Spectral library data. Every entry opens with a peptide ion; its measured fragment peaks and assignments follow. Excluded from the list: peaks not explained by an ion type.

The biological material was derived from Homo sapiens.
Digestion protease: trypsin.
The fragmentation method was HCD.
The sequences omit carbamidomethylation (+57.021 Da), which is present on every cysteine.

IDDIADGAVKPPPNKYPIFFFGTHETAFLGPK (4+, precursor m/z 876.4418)
110.07|238 <immonium H>
120.08|360 <immonium F>
129.10|924 <y1-H2O+>
136.07|210 <immonium Y>
201.12|399 <a2+>
229.12|292 <b2+>
244.09|225 <int. ADG>
244.16|134 <y2+>
301.19|171 <y3+>
315.13|176 <int. ADGA>
343.16|121 <int. DGAV>
344.14|999 <b3+>
414.27|68 <y4+>
415.18|154 <int. DDIA>
437.25|63 <int. PPNK>
500.27|70 <y9++>
534.30|151 <int. PPPNK>
697.37|52 <int. PPPNKY>
726.37|59 <y13++>
733.42|78 <y7+>
799.90|95 <y14++>
862.46|128 <y8+>
904.97|176 <y16++>
905.47|276 <y16++ M+1>
1100.57|85 <y10+>
1157.59|174 <y11+>
1204.62|122 <y21++>
1205.12|273 <y21++ M+1>
1253.15|289 <y22++>
1304.66|116 <y12+>
1451.73|62 <y13+>
1452.73|77 <y13+ M+1>
1598.79|62 <y14+>
1808.93|89 <y16+>
1809.93|126 <y16+ M+1>
Probability: 99%

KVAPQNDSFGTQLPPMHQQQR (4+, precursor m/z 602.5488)
110.07|168 <immonium H>
120.08|519 <immonium F>
175.12|97 <y1+>
226.12|87 <int. PQ>
230.11|66 <int. TQ>
269.12|95 <int. GTQ-H2O>
287.13|50 <int. GTQ>
299.21|140 <b3+>
303.18|25 <y2+>
340.16|34 <int. PQN>
341.17|37 <y8+++>
348.68|60 <y5++>
414.20|32 <y6++>
431.23|36 <y3+>
455.19|98 <int. PQND>
462.72|233 <y7++>
511.25|999 <y8++>
524.32|50 <b5+>
559.29|79 <y4+>
567.79|74 <y9++>
623.31|55 <y10-NH3++>
696.35|101 <y5+>
710.86|43 <y12++>
753.38|50 <b7+>
822.41|56 <b8-H2O+>
827.39|50 <y6+>
840.42|93 <b8+>
924.44|264 <y7+>
987.48|27 <b9+>
1004.47|34 <y8-NH3+>
1021.49|530 <y8+>
1044.51|26 <b10+>
1127.54|13 <b11-H2O+>
1134.58|41 <y9+>
1145.55|11 <b11+>
Probability: 99%

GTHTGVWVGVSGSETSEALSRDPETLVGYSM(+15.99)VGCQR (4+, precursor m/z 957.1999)
110.07|190 <immonium H>
136.08|462 <immonium Y>
175.12|243 <y1+>
303.18|94 <y2+>
310.14|75 <int. PET-H2O>
328.15|58 <int. PET>
397.18|71 <b4+>
427.19|91 <y7++>
448.22|63 <b9++>
463.21|159 <y3+>
520.23|654 <y4+>
535.26|63 <b6-H2O+>
553.27|231 <b6+>
586.76|109 <y10++>
619.30|378 <y5+>
739.35|203 <b7+>
766.33|247 <y6+>
789.37|189 <y7-CH4SO+>
838.42|326 <b8+>
853.36|447 <y7+>
895.44|255 <b9+>
994.51|233 <b10+>
1009.45|457 <y9-CH4SO+>
1073.45|999 <y9+>
1107.52|365 <b22++>
1220.57|253 <b24++>
1262.09|504 <b25-H2O++>
1271.09|316 <b25++>
1318.62|237 <b26-H2O++>
1327.64|306 <b26++>
1405.69|183 <b28++>
Probability: 99%

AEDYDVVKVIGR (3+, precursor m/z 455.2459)
136.08|608 <immonium Y>
173.09|999 <a2+>
175.12|552 <y1+>
201.09|280 <b2+>
251.10|467 <int. DY-CO>
279.10|271 <int. DY>
345.22|255 <y3+>
394.12|483 <int. DYD>
444.29|447 <y4+>
524.81|279 <y9++>
557.79|212 <b10-H2O++>
572.39|718 <y5+>
582.32|470 <y10++>
637.84|150 <y11-H2O++>
646.85|127 <y11++>
671.46|718 <y6+>
770.52|246 <y7+>
885.55|349 <y8+>
1048.61|41 <y9+>
Probability: 99%